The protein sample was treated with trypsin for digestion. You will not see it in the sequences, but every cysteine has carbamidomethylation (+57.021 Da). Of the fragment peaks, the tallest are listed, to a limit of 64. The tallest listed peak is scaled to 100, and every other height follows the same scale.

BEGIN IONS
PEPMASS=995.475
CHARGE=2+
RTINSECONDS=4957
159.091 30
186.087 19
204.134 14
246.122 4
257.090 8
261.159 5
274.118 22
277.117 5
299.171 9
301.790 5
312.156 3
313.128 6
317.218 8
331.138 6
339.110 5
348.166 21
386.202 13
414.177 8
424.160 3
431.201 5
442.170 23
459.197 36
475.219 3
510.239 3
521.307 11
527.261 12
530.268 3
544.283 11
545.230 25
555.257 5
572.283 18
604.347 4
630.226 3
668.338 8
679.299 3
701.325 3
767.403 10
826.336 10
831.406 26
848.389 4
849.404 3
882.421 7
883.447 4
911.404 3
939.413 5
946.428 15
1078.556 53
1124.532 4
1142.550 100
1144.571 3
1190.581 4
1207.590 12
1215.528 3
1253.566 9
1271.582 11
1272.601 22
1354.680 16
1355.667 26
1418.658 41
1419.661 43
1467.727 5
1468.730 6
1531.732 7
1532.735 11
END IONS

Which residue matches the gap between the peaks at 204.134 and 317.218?
Observed difference: 113.084. Matching residue: leucine or isoleucine (L/I). Residue mass: 113.084.

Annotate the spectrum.
204.134: y2+, 317.218: y3+, 521.307: y5+, 668.338: y6+, 831.406: y7+, 946.428: y8+, 1142.550: y10+, 1271.582: y11+, 1418.658: y12+, 1531.732: y13+, 274.118: b2+, 331.138: b3+, 459.197: b4+, 572.283: b5+, 848.389: b7+, 604.347: y6-CH4SO+, 767.403: y7-CH4SO+, 1078.556: y10-CH4SO+, 1124.532: y10-H2O+, 1207.590: y11-CH4SO+, 1253.566: y11-H2O+, 701.325: y12-NH3++, 313.128: b3-H2O+, 442.170: b4-NH3+, 555.257: b5-NH3+, 246.122: a2+, 431.201: a4+, 544.283: a5+, 186.087: internal-GQ, 261.159: internal-IF, 277.117: internal-FE, 299.171: internal-GQI, 312.156: internal-PVD, 386.202: internal-SGQI, 475.219: internal-PVDY, 159.091: Imm-W, 1419.661: y12+ M+1, 1532.735: y13+ M+1

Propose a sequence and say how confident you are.
1. WSGQIFEPVDYM[Oxidation]GFIGK, confident